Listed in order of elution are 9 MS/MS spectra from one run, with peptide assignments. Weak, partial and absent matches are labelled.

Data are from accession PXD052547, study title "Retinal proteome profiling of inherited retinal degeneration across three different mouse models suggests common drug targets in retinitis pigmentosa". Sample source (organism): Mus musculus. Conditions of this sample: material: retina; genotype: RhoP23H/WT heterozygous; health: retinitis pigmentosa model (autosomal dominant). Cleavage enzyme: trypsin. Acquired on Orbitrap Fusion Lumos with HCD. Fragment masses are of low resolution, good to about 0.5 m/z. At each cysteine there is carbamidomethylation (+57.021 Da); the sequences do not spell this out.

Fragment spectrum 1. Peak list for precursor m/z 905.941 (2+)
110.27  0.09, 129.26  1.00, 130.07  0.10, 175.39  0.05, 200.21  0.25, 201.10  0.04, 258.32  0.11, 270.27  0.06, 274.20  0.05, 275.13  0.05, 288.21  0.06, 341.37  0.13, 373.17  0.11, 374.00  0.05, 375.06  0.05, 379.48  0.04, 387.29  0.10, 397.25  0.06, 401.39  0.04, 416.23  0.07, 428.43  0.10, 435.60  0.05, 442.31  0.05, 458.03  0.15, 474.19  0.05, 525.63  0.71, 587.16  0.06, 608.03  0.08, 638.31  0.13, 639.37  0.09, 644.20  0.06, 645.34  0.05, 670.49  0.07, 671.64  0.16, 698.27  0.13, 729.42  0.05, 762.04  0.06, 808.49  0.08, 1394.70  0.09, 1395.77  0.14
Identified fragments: y3+ +HGK 341.37, y4+ +S 428.43, y5+ +P 525.63, y6+ +L 638.31, y8+ +GI 808.49, y13+ 1394.70, y13++ 698.27, y14++ +K 762.04, b3+ +ESA 288.21, b4+ +K 416.23, y1-H2O+ 129.26, b3-H2O+ 270.27, H immonium 110.27
Peptide call: ESAKPCEAEGILPSHGK as its M+1 isotope
Confidence: fairly high
Species: Mus musculus
Precursor neutral mass: 1809.867 Da (M+1 peak)

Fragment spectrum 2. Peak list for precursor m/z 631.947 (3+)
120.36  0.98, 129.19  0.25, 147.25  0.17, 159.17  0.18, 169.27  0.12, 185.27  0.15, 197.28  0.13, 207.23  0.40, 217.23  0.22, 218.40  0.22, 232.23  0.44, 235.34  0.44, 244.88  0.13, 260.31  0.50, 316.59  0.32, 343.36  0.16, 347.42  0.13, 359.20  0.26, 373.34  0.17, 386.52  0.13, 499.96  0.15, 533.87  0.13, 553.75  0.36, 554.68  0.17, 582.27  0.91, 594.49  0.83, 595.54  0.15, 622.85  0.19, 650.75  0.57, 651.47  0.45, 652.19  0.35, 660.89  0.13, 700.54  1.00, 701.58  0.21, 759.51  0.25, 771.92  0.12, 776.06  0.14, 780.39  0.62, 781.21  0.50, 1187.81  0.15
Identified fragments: y1+ +K 147.25, y3+ +EA 347.42, y6+ +HCD 759.51, y10+ 1187.81, y10++ 594.49, y11++ +L 650.75, y12++ +V 700.54, y13++ +C 780.39, y14+++ +V 553.75, b2+ +FS 235.34, y1-H2O+ 129.19, b2-H2O+ 217.23, a2+ 207.23, F immonium 120.36
Peptide call: FSVCVLGDQQHCDEAK as its M+1 isotope
Confidence: fairly high
Species: Mus musculus
Precursor neutral mass: 1892.819 Da (M+1 peak)

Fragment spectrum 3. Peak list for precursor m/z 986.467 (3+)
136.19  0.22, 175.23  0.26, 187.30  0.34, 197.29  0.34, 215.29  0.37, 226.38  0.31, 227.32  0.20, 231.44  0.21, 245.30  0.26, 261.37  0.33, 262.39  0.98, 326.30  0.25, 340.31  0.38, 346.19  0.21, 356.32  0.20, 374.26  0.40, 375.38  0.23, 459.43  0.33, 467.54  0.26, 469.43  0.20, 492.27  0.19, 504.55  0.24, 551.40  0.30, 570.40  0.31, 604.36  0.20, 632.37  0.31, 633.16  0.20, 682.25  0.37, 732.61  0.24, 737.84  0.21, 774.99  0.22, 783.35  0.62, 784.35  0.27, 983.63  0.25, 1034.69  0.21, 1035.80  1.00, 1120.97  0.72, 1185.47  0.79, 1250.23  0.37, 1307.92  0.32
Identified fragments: y1+ +R 175.23, y2+ +S 262.39, y5+ +SSD 551.40, y6+ +M 682.25, y7+ +T 783.35, y9+ +TV 983.63, y13++ 737.84, y18++ 1035.80, y20++ +GN 1120.97, y21++ +E 1185.47, y22++ +E 1250.23, y23++ +D 1307.92, b2+ +LT 215.29, b4+ +ED 459.43, y2-NH3+ 245.30, b2-H2O+ 197.29, b3-H2O+ 326.30, b5-H2O+ 570.40, a2+ 187.30, y7+ 13C 784.35
Peptide call: LTEDEEGNPQLQQ[Deamidated]HQLITVTMSSDSR
Confidence: very low
Other possibilities: LTEDEEGNPQLQ[Deamidated]QHQLITVTMSSDSR [very low]; LTEDEEGNPQ[Deamidated]LQQHQLITVTMSSDSR [very low]; LTEDEEGN[Deamidated]PQLQQHQLITVTMSSDSR [very low]
Species: Mus musculus
Precursor neutral mass: 2956.379 Da

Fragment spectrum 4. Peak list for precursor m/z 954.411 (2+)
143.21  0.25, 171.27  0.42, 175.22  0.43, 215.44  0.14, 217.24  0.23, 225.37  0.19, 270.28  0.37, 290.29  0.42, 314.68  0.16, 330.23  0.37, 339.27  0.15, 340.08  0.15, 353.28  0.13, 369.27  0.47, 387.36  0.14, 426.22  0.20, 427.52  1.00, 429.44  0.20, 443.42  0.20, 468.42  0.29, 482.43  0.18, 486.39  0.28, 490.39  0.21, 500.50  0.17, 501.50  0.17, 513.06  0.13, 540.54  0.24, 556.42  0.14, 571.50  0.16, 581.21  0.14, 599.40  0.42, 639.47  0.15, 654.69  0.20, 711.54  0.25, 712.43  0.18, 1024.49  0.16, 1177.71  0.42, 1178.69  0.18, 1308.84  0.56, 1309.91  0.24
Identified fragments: y1+ +R 175.22, y2+ +D 290.29, y3+ +H 427.52, y4+ +I 540.54, y9+ 1177.71, y10+ +M 1308.84, y11++ +L 711.54, b2+ +GL 171.27, b3+ +V 270.28, b5+ +SE 486.39, b6+ +L 599.40, b4-H2O+ 339.27, b5-H2O+ 468.42, a2+ 143.21, a6+ 571.50, y9+ 13C 1178.69, y10+ 13C 1309.91
Peptide call: GLVSELMDDCSCIHDR as its M+1 isotope
Confidence: high
Species: Mus musculus
Precursor neutral mass: 1906.807 Da (M+1 peak)

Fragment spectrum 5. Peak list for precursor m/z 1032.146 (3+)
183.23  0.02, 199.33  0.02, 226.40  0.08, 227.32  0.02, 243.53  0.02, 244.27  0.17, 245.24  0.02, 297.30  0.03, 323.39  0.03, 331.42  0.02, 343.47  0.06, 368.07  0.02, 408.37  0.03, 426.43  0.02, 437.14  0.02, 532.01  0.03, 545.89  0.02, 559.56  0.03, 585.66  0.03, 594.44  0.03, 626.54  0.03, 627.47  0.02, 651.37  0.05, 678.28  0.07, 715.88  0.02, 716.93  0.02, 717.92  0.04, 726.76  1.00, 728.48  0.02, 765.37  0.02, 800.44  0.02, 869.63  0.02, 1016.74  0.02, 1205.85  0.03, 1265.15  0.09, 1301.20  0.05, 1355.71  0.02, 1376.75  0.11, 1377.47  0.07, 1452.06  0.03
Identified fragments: y4+ 626.54, y6+ +NE 869.63, y7+ +F 1016.74, y10+ +PQ[Deamidated]I 1355.71, y11++ +P 726.76, y23++ 1376.75, b2+ +EN 244.27, b3+ +V 343.47, b13++ 716.93, b2-H2O+ 226.40, b25-H2O++ 1452.06
Peptide call: ENVPEDSRPSTGYPLPPQ[Deamidated]IFNECQYR
Confidence: very low
Precursor neutral mass: 3093.416 Da

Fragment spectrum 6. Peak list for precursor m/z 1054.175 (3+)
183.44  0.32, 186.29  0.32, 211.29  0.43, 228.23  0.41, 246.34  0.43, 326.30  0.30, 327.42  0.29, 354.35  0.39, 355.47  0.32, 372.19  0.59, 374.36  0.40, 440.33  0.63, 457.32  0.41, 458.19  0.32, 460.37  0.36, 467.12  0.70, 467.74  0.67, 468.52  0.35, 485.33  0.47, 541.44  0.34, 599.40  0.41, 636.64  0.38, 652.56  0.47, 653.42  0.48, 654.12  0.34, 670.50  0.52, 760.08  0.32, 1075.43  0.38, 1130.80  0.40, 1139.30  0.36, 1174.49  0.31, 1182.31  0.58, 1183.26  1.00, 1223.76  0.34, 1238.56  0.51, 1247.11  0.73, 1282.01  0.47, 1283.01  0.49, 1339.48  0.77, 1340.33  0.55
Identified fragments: y2+ +VK 246.34, y4+ +DV 460.37, y9++ 541.44, y11+ +AA 1223.76, y21++ 1182.31, y23++ +AQ 1282.01, b4+ 372.19, b5+ +I 485.33, b6+ +N 599.40, b7+ +A 670.50, y2-H2O+ 228.23
Peptide call: EGANINAQSQN[Deamidated]GFTPLYMAAQENHIDVVK
Confidence: low
Other possibilities: EGANINAQSQ[Deamidated]NGFTPLYMAAQENHIDVVK [very low]; EGANINAQSQNGFTPLYMAAQENHIDVVK as its M+1 isotope [very low]; EGANINAQSQNGFTPLYMAAQEN[Deamidated]HIDVVK [very low]
Precursor neutral mass: 3159.503 Da

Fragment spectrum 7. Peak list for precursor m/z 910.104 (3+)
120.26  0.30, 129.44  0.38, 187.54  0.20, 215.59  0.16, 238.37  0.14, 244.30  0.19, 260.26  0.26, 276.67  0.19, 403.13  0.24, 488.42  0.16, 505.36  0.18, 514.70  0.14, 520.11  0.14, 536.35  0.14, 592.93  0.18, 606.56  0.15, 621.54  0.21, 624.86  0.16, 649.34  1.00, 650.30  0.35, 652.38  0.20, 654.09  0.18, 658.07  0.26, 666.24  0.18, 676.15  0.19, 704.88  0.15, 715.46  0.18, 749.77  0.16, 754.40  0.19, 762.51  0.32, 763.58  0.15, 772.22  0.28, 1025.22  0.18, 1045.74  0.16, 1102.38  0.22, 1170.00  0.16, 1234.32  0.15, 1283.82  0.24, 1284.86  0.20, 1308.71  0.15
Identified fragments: y4+ 505.36, y6+ +GS 649.34, y7+ +I 762.51, b3++ +FKP 187.54, b4+ +D 488.42, b13++ 666.24, b23++ 1234.32, b7-NH3+ 754.40, F immonium 120.26, y6+ 13C 650.30, y7+ 13C 763.58
Peptide call: FKPDPSVPSAFSALN[Deamidated]EDYIGSGWSR
Confidence: very low
Other possibilities: FKPDPSVPSAFSALNEDYIGSGWSR as its M+1 isotope [very low]
Precursor neutral mass: 2727.290 Da

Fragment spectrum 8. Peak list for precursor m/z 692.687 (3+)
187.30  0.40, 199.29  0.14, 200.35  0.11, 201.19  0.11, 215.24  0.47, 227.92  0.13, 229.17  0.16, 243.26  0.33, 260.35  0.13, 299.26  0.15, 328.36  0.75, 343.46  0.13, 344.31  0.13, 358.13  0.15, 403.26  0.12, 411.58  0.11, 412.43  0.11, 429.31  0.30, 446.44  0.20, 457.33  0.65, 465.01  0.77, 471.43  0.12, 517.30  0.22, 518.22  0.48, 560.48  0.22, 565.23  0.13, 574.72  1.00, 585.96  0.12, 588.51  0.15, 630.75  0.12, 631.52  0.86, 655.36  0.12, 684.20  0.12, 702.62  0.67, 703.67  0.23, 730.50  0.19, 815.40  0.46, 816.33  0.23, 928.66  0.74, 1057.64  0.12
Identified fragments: y2+ +LK 260.35, y3+ +W 446.44, y4+ +A 517.30, y5+ +A 588.51, y6+ +N 702.62, y8+ +LL 928.66, y8++ 465.01, b2+ +TI 215.24, b3+ +Q 343.46, b4+ +Q 471.43, b9++ 574.72, b14++ 815.40, y2-NH3+ 243.26, a2+ 187.30, y6+ 13C 703.67
Peptide call: TIQQCCENILLNAAWLK as its M+1 isotope
Confidence: fairly high
Species: Mus musculus
Precursor neutral mass: 2075.039 Da (M+1 peak)

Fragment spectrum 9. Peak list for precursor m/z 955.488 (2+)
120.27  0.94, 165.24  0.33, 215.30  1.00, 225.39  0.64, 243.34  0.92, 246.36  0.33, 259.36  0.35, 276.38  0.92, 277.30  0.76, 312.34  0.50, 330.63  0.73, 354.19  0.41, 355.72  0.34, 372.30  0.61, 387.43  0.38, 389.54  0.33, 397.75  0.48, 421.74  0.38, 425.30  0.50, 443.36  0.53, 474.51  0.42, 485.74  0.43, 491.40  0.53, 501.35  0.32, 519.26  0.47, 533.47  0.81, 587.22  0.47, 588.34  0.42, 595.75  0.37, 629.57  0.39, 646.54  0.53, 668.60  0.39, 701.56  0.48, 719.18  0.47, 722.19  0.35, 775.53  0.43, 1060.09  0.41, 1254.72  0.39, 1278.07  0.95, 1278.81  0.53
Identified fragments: y2+ +AR 246.36, y5+ +SSL 533.47, y6+ +L 646.54, y7+ +E 775.53, y12+ 1278.81, b2+ +EL 243.34, b3+ +E 372.30, b4+ +F 519.26, b4-H2O+ 501.35, b6-H2O+ 701.56, a2+ 215.30, a4+ 491.40, F immonium 120.27
Peptide call: ELEFLSMAN[Deamidated]VELSSLAR
Confidence: medium
Other possibilities: ELEFLSMANVELSSLAR as its M+1 isotope [very low]
Species: Mus musculus
Precursor neutral mass: 1908.961 Da